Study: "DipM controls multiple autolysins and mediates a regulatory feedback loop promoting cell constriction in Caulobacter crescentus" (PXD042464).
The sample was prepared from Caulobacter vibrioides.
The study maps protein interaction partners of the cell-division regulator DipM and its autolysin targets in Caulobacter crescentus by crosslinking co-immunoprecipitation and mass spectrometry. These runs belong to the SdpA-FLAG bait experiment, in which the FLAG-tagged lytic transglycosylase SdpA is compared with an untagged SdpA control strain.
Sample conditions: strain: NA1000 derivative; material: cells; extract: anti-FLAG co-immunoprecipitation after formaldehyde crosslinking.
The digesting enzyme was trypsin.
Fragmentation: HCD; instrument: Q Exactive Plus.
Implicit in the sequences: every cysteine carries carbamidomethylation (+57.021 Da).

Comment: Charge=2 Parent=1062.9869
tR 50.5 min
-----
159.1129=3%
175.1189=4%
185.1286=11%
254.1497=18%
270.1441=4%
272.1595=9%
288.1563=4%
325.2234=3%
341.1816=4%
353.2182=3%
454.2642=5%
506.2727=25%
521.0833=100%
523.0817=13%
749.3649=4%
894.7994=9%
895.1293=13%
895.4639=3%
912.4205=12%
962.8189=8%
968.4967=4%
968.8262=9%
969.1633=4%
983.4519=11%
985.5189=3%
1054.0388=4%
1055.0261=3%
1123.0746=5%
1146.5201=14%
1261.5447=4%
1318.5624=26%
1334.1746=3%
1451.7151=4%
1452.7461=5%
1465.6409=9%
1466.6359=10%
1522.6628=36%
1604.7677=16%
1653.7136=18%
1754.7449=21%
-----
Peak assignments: 1522.6628 y13 | 1318.5624 y11 | 506.2727 y4 | 1754.7449 y15 | 1653.7136 y14 | 254.1497 b3-H2O | 1146.5201 y9 | 912.4205 y7 | 983.4519 y8 | 185.1286 b2 | 1466.6359 y12 iso1 | 1465.6409 y12 | 272.1595 b3 | 454.2642 b5-H2O | 749.3649 y6 | 270.1441 int SVT-H2O | 288.1563 int SVT | 175.1189 y1 | 1261.5447 y10 | 353.2182 b4-H2O
Suggested sequence: IASVTMGFGDYAYNEPYAR
ID confidence: 0.99
Runners-up: none in contention
Modified residues: none
Chemical formula: C96H137N23O30S
Monoisotopic mass: 2123.9622 Da
Intensity explained: 53%
Species: Caulobacter vibrioides